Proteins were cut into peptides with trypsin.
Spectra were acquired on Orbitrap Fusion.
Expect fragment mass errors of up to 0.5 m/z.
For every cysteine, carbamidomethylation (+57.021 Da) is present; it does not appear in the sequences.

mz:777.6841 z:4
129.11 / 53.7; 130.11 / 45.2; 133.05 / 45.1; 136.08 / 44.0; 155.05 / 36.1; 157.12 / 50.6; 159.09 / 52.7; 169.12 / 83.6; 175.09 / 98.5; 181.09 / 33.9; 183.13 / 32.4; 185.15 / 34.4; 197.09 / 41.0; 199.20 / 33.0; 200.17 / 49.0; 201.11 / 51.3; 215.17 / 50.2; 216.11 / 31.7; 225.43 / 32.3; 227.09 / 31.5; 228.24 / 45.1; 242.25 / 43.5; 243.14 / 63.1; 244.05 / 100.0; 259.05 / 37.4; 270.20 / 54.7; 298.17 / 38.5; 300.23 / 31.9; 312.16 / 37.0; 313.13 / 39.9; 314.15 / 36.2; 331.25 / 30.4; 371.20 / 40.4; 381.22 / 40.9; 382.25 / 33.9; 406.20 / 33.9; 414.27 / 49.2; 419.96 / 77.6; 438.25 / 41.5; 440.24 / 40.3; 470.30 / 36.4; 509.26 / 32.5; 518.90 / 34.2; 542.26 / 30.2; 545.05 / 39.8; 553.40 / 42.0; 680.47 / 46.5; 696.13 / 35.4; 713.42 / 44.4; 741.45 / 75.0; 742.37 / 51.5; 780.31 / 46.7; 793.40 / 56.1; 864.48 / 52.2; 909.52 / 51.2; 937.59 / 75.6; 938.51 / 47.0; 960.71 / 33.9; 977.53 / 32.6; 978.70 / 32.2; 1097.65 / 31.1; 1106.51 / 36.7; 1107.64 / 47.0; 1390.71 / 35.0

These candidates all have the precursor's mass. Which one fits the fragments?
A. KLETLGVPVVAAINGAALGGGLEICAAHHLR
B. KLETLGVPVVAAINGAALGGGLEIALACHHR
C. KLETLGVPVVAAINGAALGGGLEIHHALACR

B, KLETLGVPVVAAINGAALGGGLEIALACHHR. Matched b and y ions by option: 15 for A, 20 for B and 17 for C.

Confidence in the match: 99%
Assigned peaks: 175.09 is y(1) | 242.25 is b(2) | 312.16 is y(2) | 371.20 is b(3) | 419.96 is b(8)++ | 518.90 is b(10)++ | 741.45 is b(7) | 793.40 is y(6) | 864.48 is y(7) | 937.59 is b(9) | 938.51 is b(9) isotope | 977.53 is y(8) | 1106.51 is y(9) | 1107.64 is b(11) | 1390.71 is y(13)